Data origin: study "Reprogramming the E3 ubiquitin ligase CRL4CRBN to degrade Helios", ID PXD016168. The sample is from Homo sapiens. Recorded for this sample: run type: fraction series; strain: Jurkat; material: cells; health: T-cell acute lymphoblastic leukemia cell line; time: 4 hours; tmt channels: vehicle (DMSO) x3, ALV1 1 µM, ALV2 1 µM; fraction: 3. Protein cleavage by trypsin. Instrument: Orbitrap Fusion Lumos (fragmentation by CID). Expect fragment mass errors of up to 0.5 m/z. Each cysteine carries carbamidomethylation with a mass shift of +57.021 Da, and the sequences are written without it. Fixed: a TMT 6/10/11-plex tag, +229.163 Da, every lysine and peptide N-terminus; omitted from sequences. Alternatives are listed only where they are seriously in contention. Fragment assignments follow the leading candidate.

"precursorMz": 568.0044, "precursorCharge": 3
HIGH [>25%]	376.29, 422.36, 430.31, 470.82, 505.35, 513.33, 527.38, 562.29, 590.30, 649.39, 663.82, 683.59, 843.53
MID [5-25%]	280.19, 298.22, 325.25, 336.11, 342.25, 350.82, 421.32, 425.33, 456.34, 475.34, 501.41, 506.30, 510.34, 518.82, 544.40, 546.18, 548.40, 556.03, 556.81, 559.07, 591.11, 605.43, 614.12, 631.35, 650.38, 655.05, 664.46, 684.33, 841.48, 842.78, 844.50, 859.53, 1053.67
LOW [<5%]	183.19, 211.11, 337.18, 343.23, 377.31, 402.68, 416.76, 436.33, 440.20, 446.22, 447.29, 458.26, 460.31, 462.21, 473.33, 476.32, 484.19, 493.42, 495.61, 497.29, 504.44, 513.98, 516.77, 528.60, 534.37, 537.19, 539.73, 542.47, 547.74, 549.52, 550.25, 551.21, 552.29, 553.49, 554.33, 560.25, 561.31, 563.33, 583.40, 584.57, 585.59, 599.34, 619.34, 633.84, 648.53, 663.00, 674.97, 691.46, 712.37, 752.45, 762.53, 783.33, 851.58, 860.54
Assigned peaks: b4++ (342.25) | y1 (376.29) | y1 M+1 (377.31) | y6-H2O++ (421.32) | b5++ (422.36) | y6++ (430.31) | b2 (456.34) | b6++ (470.82) | y2 (505.35) | y2 M+1 (506.30) | y7++ (510.34) | b7++ (527.38) | y3-H2O (544.40) | b9-H2O++ (590.30) | y4-H2O (631.35) | y4 (649.39) | y4 M+1 (650.38) | b10-H2O++ (655.05) | b10++ (663.82) | b4 (683.59) | y5 (762.53) | b5 (843.53) | b5 M+1 (844.50) | y6 (859.53) | y6 M+1 (860.54) | b7 (1053.67)
Proposed sequence: LLLNCPLSGEK
Confidence in the match: very strong
Next best: none close
Modified residues: only the fixed ones; Calculated mass: 1700.9901 Da; Precursor mass error: +0.8 ppm; Bonds covered: 7 of 10; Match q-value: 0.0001; Source protein: Unhealthy ribosome biogenesis protein 2 homolog (URB2, Q14146); Location: 1276-1286; Neutral mass: 1700.991 Da; Order not fixed by the main ion series: L1-L2, L3-N4, S8-G9